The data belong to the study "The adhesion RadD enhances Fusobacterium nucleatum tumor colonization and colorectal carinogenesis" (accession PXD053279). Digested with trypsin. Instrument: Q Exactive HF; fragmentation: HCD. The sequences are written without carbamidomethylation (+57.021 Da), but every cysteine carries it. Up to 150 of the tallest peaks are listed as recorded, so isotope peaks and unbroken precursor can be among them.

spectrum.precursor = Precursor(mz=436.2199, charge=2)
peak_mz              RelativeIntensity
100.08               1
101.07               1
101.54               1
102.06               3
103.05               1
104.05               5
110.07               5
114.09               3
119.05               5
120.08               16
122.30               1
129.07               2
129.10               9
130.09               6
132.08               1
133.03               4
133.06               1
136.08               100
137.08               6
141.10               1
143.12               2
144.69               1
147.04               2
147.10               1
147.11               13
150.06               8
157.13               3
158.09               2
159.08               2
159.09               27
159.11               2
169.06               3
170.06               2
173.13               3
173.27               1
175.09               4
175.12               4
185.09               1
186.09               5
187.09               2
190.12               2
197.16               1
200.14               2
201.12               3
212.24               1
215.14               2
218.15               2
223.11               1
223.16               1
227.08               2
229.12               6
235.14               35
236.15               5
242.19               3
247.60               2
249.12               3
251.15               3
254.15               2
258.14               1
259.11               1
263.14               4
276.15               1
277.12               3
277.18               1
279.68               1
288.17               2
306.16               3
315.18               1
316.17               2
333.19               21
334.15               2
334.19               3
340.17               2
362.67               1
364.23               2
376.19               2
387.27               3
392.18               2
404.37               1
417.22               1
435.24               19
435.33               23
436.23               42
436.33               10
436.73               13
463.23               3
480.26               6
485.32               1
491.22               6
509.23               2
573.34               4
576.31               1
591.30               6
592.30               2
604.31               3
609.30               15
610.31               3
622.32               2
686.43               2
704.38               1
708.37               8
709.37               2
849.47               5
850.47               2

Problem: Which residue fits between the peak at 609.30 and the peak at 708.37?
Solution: The residue mass of valine (V) is 99.07, which matches the gap of 99.07.

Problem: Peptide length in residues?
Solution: Peptide length = 7 residues.

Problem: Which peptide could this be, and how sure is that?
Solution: YVEFTGR
ID confidence: 0.98

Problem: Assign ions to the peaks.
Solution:
m/z 136.08: Y immonium
m/z 235.14: a(2)
m/z 333.19: y(3)
m/z 120.08: F immonium
m/z 609.30: y(5)
m/z 708.37: y(6)
m/z 591.30: y(5)-H2O
m/z 480.26: y(4)
m/z 137.08: Y immonium M+1
m/z 229.12: int. VE
m/z 236.15: a(2) M+1
m/z 175.12: y(1)
m/z 263.14: b(2)
m/z 249.12: int. FT
m/z 102.06: E immonium
m/z 277.12: int. EF
m/z 201.12: int. VE-CO
m/z 610.31: y(5) M+1
m/z 334.19: y(3) M+1
m/z 463.23: y(4)-NH3
m/z 316.17: y(3)-NH3
m/z 709.37: y(6) M+1
m/z 376.19: int. VEF
m/z 392.18: b(3)
m/z 592.30: y(5)-H2O M+1
m/z 158.09: y(1)-NH3
m/z 315.18: y(3)-H2O

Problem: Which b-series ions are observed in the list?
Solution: b2 and b3.

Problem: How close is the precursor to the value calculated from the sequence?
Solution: Theory gives m/z 436.2191; the error is then +1.9 ppm.

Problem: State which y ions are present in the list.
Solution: y1, y3, y4, y5 and y6.